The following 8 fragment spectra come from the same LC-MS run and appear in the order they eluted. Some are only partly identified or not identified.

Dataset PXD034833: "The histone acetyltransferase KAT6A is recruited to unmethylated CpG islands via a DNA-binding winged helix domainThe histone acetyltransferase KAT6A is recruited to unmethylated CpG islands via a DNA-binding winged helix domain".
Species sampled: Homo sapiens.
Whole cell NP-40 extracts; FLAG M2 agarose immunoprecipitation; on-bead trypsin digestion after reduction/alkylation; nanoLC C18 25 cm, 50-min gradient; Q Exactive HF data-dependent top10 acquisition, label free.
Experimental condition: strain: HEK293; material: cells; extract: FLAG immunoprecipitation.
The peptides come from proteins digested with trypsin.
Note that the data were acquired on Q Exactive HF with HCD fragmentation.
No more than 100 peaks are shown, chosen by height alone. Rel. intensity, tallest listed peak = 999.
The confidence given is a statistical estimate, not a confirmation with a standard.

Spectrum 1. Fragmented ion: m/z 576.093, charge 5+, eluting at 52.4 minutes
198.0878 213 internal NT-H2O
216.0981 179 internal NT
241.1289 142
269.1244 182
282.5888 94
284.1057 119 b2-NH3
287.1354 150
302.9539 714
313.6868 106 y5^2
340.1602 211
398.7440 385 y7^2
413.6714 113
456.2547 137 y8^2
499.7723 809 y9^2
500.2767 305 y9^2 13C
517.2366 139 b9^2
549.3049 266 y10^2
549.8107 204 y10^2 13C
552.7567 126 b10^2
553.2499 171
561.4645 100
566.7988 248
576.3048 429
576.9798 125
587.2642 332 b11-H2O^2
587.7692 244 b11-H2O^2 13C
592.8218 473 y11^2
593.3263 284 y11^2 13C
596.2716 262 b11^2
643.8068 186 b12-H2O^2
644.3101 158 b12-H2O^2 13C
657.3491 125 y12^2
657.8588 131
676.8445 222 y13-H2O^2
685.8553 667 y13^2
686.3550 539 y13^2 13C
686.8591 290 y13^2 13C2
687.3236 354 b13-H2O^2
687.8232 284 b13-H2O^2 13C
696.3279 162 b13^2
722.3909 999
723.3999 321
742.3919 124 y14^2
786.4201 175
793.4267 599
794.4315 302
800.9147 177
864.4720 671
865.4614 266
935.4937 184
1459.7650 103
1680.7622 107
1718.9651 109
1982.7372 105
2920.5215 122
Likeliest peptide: WNTHGHVSNASISLGESVSDVAPTRPR as its M+2 isotope
Probability: 0.90
Close rivals: none close
Chemical formula: C122H192N40O41 | Bond coverage: 12 of 26

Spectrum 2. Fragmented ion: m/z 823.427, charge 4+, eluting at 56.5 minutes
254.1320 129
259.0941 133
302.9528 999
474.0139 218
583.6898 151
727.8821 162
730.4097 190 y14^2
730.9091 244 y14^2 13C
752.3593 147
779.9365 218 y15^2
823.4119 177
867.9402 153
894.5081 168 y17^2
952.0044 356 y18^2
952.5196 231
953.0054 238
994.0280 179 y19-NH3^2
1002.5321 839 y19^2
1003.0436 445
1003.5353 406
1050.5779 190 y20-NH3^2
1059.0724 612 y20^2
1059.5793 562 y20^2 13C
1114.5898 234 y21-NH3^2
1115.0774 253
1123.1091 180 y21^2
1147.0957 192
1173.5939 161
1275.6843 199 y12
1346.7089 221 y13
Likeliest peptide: EAPATQASSTTQLTDTQVLAAENKSLAADTKK as its M+1 isotope
Probability: 0.90
Close rivals: none close
Chemical formula: C137H233N39O54 | Bond coverage: 9 of 31

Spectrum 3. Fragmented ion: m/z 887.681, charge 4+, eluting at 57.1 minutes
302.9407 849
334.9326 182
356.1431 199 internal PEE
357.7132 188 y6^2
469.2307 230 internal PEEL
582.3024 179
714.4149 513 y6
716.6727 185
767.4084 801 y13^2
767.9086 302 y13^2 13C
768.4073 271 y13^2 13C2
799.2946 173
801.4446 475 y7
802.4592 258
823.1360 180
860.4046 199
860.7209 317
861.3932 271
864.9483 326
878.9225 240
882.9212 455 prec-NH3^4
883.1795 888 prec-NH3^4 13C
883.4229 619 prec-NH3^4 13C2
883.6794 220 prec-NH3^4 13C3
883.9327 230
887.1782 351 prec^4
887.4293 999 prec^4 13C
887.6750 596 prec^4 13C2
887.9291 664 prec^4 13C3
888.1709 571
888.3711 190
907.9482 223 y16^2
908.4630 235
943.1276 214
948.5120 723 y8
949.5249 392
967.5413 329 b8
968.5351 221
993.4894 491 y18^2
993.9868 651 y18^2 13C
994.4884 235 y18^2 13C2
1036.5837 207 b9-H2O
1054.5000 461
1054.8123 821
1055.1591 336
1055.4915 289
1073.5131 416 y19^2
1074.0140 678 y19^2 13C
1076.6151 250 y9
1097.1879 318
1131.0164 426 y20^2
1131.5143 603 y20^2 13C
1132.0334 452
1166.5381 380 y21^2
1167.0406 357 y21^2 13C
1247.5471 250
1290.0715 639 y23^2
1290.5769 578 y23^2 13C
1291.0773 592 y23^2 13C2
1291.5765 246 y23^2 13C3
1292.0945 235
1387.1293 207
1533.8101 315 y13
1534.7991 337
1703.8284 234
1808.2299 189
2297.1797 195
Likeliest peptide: EKKPEELISC[+57.0215]ADC[+57.0215]GNSGHPSC[+57.0215]LKFSPELTVR as its M+2 isotope
Probability: 0.90
Close rivals: none close
Chemical formula: C149H241N43O51S3 | Bond coverage: 11 of 30

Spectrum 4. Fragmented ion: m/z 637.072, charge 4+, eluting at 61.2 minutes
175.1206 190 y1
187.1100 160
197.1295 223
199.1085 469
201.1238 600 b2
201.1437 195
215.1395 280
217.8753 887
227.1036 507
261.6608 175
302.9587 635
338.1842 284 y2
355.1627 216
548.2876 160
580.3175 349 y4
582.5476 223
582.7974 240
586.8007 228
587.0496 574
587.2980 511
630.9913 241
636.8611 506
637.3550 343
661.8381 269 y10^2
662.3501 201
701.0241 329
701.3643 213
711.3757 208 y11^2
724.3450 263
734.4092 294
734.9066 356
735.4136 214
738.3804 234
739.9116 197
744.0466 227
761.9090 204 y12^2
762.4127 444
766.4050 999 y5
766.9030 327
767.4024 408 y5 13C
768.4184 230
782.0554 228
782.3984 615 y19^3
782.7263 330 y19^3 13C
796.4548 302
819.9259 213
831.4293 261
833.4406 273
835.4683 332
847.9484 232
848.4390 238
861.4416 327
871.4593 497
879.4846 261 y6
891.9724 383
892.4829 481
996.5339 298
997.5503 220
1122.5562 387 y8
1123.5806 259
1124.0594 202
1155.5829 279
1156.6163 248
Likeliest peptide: VTPEQ[+0.9840]TTQHTVSLNELWNKYR
Probability: 0.40
Close rivals: VTPEQTTQ[+0.9840]HTVSLNELWNKYR (prob. 0.40); VTPEQTTQHTVSLNELWNKYR as its M+1 isotope (prob. 0.10)
A deamidated peptide is hard to tell from a heavier isotope of the unmodified one.

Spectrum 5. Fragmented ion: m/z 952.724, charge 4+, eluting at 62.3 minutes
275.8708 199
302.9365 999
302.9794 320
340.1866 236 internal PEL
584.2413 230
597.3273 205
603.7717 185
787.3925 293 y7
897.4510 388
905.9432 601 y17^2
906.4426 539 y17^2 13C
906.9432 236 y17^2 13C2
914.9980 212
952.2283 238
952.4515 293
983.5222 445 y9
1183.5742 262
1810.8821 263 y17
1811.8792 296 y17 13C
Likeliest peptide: TN[+0.9840]MSSVKNPESTVPIAPELPPSTSTEQPVTPEPTSR as its M+1 isotope
Probability: 0.25
Close rivals: TNMSSVKN[+0.9840]PESTVPIAPELPPSTSTEQPVTPEPTSR as its M+1 isotope (prob. 0.20); TNMSSVKNPESTVPIAPELPPSTSTEQPVTPEPTSR as its M+2 isotope (prob. 0.15)
A deamidated peptide is hard to tell from a heavier isotope of the unmodified one.

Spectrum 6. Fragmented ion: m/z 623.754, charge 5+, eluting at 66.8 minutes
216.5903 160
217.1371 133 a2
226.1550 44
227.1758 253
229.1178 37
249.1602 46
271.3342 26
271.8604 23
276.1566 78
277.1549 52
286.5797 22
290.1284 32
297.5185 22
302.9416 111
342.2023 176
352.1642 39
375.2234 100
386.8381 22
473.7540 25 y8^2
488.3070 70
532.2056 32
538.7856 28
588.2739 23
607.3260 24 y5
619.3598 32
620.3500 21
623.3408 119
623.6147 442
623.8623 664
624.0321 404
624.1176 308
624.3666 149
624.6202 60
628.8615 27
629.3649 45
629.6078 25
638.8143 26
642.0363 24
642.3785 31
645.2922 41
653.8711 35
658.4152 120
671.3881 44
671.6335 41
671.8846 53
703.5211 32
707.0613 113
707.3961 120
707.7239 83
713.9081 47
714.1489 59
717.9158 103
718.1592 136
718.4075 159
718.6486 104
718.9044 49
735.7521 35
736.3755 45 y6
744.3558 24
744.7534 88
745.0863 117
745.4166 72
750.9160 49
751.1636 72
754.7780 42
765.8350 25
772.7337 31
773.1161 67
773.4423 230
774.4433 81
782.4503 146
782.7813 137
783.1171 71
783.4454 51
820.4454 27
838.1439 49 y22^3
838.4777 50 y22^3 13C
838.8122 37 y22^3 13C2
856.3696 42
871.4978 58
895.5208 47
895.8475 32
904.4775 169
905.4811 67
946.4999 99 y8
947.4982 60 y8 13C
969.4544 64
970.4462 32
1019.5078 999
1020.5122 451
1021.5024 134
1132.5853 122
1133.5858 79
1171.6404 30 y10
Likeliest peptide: IMWAVHNGTRPPLIKNLPKPIESLMTR as its M+2 isotope
Probability: 0.55
Close rivals: none close

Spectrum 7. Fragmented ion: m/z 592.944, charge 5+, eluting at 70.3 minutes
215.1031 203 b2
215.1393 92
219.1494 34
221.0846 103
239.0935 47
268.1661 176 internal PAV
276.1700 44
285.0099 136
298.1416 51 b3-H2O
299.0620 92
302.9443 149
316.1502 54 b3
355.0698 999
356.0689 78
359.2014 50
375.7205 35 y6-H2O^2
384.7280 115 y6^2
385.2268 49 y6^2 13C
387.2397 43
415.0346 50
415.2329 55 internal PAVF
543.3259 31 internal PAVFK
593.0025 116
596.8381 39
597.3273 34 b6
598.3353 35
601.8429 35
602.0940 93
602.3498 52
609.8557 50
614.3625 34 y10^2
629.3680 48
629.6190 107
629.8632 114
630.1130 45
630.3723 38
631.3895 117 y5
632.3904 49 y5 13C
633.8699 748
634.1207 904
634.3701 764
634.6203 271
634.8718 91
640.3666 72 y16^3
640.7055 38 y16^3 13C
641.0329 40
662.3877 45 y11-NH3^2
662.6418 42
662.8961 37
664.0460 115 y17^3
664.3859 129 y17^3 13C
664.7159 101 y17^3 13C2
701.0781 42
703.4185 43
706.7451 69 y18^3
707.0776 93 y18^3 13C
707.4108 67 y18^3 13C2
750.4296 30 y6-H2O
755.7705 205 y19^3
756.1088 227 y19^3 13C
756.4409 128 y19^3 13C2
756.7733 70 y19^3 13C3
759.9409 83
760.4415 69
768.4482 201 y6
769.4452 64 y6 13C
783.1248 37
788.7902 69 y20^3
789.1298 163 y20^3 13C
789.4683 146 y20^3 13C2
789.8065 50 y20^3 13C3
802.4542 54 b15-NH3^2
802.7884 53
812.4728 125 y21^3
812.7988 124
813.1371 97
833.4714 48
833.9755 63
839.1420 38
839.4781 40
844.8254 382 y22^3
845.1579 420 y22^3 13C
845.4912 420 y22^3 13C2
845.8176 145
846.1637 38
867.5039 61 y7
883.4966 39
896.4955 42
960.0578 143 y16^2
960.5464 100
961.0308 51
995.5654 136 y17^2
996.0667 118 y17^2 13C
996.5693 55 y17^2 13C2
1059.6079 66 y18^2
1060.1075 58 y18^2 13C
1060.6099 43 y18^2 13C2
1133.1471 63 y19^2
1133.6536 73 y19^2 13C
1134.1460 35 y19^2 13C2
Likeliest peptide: N[+0.9840]VTLPAVFKAPIRPDIVNFVHTNLRK
Probability: 0.95
Close rivals: none close
Chemical formula: C137H222N38O35 | Bond coverage: 13 of 25

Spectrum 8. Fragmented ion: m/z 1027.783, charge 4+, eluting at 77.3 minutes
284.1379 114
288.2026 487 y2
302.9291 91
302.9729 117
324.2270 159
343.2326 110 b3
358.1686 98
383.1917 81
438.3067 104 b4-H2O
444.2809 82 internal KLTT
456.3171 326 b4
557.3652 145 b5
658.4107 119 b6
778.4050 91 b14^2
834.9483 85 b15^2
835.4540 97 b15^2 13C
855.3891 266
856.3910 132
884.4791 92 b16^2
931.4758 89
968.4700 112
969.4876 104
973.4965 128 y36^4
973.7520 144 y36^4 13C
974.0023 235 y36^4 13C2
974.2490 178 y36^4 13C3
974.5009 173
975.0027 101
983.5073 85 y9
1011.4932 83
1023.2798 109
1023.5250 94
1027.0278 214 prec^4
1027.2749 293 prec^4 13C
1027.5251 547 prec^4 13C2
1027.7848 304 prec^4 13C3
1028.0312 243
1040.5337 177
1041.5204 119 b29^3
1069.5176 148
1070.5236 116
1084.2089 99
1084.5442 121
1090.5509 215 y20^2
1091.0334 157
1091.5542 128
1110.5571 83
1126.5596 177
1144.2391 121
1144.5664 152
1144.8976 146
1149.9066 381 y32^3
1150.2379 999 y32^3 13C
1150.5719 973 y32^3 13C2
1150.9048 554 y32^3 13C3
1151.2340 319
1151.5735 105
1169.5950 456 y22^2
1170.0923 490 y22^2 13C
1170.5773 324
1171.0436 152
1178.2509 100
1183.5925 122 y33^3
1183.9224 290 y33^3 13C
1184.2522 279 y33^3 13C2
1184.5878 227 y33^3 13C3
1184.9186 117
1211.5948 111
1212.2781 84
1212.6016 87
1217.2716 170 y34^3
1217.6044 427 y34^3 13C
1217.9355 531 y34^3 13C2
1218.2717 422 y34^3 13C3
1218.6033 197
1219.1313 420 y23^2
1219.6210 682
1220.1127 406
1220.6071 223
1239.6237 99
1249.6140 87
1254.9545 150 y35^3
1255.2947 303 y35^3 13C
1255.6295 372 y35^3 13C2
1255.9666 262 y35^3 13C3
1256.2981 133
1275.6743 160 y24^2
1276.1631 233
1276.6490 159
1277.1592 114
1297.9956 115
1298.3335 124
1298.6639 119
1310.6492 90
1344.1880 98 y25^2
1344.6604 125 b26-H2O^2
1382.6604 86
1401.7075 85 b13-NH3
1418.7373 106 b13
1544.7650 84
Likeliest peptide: TLKLTTPTYGDLNHLVSATM[+15.9949]SGVTTSLRFPGQLNADLR as its M+3 isotope
Probability: 0.70
Close rivals: TLKLTTPTYGDLN[+0.9840]HLVSATM[+15.9949]SGVTTSLRFPGQLNADLR as its M+2 isotope (prob. 0.10)
A deamidated peptide is hard to tell from a heavier isotope of the unmodified one.